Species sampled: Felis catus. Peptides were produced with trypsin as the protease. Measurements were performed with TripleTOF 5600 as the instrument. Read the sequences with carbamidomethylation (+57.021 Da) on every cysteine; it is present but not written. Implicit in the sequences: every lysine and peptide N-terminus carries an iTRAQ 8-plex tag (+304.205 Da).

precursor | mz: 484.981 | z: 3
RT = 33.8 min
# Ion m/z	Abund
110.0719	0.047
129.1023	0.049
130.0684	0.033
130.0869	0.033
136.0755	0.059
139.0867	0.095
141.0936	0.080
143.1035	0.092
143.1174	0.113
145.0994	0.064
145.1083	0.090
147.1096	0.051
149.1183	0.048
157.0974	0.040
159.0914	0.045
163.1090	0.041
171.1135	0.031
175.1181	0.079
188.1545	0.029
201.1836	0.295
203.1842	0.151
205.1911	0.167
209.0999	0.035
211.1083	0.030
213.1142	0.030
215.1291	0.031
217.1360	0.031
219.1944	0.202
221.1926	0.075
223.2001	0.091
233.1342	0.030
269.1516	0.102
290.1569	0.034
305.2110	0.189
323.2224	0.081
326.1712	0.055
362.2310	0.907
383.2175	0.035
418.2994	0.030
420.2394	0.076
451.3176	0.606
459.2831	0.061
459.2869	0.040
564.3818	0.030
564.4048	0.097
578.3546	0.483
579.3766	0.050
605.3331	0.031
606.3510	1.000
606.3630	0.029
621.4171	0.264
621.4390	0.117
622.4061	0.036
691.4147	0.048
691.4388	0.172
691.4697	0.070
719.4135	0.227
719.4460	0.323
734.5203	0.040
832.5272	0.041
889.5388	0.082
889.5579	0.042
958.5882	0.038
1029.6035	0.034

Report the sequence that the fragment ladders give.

The neutral mass is 1451.921 Da for the 3+ precursor at m/z 484.981.

y series from the C-terminal end, starting value H2O + H+ (19.018):
y1 451.3176: +432.2998 = K(+304.21)
y2 564.4048: +113.0872 = L/I
y3 621.4171: +57.0123 = G
y4 734.5203: +113.1032 = L/I
What remains between the final y ion and the whole peptide (MH+)? 718.41 = a gap (residues unknown)

The b ladder begins at 1.007 (a proton) and is read from the N-terminus:
b1 362.2310: +361.2237 = G with the terminal +304.21
b2 459.2869: +97.0559 = P
b3 606.3510: +147.0641 = F
b4 719.4460: +113.0950 = L/I
b5 832.5272: +113.0812 = L/I
b6 889.5388: +57.0116 = G
From the final b ion to the full peptide (MH+, water subtracted): 545.38 = a gap consistent with K(+304.21) + L/I

The peptide that matches is GPFLLGIK, with a calculated mass of 1451.933 Da. The masses do not tell L from I, so that choice is not read from the ladders.

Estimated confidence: high, 99%
Assigned peaks: 451.32 = y1+, 564.40 = y2+, 621.42 = y3+, 734.52 = y4+, 362.23 = b1+, 459.29 = b2+, 606.35 = b3+, 719.45 = b4+, 832.53 = b5+, 889.54 = b6+, 578.35 = a3+, 143.12 = LG-CO internal, 171.11 = LG internal, 305.21 = cleaved tag